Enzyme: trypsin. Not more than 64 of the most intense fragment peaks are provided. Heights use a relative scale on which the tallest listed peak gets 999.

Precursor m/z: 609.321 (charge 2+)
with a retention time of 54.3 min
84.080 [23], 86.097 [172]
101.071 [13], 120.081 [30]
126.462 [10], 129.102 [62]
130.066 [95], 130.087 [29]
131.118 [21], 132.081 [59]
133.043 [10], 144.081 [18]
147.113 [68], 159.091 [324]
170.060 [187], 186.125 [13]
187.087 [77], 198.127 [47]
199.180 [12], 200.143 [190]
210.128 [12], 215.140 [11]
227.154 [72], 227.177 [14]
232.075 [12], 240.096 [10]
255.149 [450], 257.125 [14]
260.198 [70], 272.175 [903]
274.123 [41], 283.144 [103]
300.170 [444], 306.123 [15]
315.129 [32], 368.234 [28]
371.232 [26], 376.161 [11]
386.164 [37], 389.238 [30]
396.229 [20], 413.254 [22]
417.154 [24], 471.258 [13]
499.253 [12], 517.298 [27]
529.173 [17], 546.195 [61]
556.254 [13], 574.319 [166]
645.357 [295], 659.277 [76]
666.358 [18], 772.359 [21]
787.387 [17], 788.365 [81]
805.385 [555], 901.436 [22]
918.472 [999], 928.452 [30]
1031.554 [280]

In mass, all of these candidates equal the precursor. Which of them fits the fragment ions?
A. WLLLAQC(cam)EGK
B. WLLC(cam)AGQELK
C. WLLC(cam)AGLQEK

Option B.

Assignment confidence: 99%
Peak assignments:
* 84.080 = K-NH3 immonium
* 86.097 = L/I immonium
* 101.071 = Q immonium
* 129.102 = y1-H2O
* 130.087 = y1-NH3
* 133.043 = C(cam) immonium
* 147.113 = y1
* 159.091 = W immonium
* 199.180 = LL-CO internal
* 227.177 = LL internal
* 232.075 = C(cam)A internal
* 257.125 = AGQ internal
* 260.198 = y2
* 272.175 = a2
* 274.123 = LC(cam) internal
* 300.170 = b2
* 315.129 = GQE internal
* 371.232 = y3-H2O
* 386.164 = AGQE internal
* 389.238 = y3
* 413.254 = b3
* 417.154 = C(cam)AGQ internal
* 517.298 = y4
* 574.319 = y5
* 645.357 = y6
* 788.365 = y7-NH3
* 805.385 = y7
* 901.436 = y8-NH3
* 918.472 = y8
* 1031.554 = y9